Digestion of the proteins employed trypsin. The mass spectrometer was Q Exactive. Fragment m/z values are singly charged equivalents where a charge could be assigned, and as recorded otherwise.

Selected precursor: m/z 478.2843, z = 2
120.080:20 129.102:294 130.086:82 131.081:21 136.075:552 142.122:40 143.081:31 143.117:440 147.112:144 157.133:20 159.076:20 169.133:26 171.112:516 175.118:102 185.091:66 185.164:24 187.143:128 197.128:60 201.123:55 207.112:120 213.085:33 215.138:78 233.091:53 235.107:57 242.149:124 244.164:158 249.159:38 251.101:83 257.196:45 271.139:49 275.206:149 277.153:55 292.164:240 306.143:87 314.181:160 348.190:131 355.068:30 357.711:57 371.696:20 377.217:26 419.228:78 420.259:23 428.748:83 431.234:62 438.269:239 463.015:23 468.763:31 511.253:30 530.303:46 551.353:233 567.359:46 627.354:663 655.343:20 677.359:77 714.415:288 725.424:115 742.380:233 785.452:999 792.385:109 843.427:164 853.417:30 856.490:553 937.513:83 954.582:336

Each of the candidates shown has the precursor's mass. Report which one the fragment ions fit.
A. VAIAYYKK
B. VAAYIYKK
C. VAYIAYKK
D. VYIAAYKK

Option B.

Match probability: 99%
Matched peaks: [(129.102, "y1-H2O+"), (130.086, "y1-NH3+"), (136.075, "imm. Y"), (143.081, "AA internal"), (143.117, "a2+"), (147.112, "y1+"), (171.112, "b2+"), (207.112, "AY-CO internal"), (235.107, "AY internal"), (242.149, "b3+"), (249.159, "YI-CO internal"), (257.196, "y2-H2O+"), (275.206, "y2+"), (277.153, "YI internal"), (292.164, "YK internal"), (306.143, "AAY internal"), (348.190, "AYI internal"), (357.711, "y5++"), (419.228, "AAYI internal"), (420.259, "y3-H2O+"), (428.748, "y7++"), (438.269, "y3+"), (511.253, "AYIY internal"), (551.353, "y4+"), (714.415, "y5+"), (785.452, "y6+"), (856.490, "y7+")]